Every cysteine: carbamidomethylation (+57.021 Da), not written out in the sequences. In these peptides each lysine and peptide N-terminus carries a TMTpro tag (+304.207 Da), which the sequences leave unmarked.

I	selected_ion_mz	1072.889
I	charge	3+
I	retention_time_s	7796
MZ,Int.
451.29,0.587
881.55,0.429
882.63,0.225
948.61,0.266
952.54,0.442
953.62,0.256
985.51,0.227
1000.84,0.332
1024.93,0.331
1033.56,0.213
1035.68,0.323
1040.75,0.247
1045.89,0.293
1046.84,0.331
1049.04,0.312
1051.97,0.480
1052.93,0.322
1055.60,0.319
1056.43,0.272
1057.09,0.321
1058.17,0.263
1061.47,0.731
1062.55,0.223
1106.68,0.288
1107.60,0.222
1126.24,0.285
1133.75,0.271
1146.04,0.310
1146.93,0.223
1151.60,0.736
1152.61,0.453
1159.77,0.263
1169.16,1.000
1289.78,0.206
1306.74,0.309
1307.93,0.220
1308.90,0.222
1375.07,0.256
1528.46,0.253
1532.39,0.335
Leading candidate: IQTSLTSASLGSADENSVAQADDSLK
Certainty: good
Could also be: none close
Molecular formula: C122[13C]14H228N32[15N]4O52
Monoisotopic mass: 3215.6654 Da
Explained intensity: 42%
Backbone bonds with an ion: 8 of 25
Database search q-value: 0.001
Protein match: Tuberin (TSC2, P49815)
Species: Homo sapiens
Measured neutral mass: 3215.645 Da
Stretches of unproven order: I1-T6, S9-L10, G11-V18, A19-Q20, D22-L25
Marked peaks:
m/z 451.29: y1
m/z 881.55: y5
m/z 882.63: y5 iso1
m/z 948.61: b6
m/z 952.54: y6
m/z 953.62: y6 iso1
m/z 1033.56: b18^2+
m/z 1035.68: b7
m/z 1106.68: b8
m/z 1107.60: b8 iso1
m/z 1126.24: y20-H2O^2+
m/z 1151.60: y8
m/z 1152.61: y8 iso1
m/z 1159.77: b21-H2O^2+
m/z 1289.78: b10-NH3
m/z 1306.74: b10
m/z 1307.93: b10 iso1

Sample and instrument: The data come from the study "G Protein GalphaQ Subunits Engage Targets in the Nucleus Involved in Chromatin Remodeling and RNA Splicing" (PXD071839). The biological source of the sample is Homo sapiens. The sample: strain: HEK293A; material: cells; extract: streptavidin pulldown of biotinylated proteins; multiplexed conditions: Galphaq(Q209L)-TurboID, Galphaq(wild type)-TurboID, TurboID-CaaX control. The digestion used trypsin. Instrument: Orbitrap Fusion; fragmentation: CID. The fragment scans are low resolution (about ±0.5 m/z).